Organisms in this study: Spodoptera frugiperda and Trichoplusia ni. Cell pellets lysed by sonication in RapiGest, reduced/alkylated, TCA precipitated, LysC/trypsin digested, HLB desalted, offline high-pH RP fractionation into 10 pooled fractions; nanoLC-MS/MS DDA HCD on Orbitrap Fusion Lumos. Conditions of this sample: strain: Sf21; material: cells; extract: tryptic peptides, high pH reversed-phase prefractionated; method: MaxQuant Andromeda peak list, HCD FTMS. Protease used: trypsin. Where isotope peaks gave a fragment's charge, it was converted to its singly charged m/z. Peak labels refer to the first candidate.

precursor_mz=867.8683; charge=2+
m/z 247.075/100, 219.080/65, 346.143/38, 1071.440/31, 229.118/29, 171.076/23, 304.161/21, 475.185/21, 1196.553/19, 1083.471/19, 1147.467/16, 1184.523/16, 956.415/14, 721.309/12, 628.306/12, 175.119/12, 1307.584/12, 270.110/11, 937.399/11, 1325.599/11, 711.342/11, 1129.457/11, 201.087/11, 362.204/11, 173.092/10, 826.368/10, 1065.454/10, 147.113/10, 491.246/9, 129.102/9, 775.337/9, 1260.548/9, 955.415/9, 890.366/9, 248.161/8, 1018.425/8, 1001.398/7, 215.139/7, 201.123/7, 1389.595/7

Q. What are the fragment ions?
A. 247.075: b2 | 219.080: a2 | 346.143: b3 | 229.118: internal VE | 475.185: b4 | 1196.553: y10-CH4SO | 1083.471: y9-CH4SO | 1147.467: y9 | 628.306: y5 | 1325.599: y11-CH4SO | 711.342: y6-CH4SO | 1129.457: y9-H2O | 362.204: y3 | 826.368: y7-CH4SO | 147.113: y1 | 491.246: y4 | 129.102: y1-H2O | 775.337: y6 | 1260.548: y10 | 890.366: y7 | 248.161: y2 | 1018.425: y8 | 1001.398: y8-NH3 | 201.123: internal VE-CO | 1389.595: y11

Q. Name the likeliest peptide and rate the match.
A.
#1 DMVELEQDM[+15.9949]HENTK, 0.99

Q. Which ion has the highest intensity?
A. It is b2 at m/z 247.075: the first 2 residues (DM), charge 1+.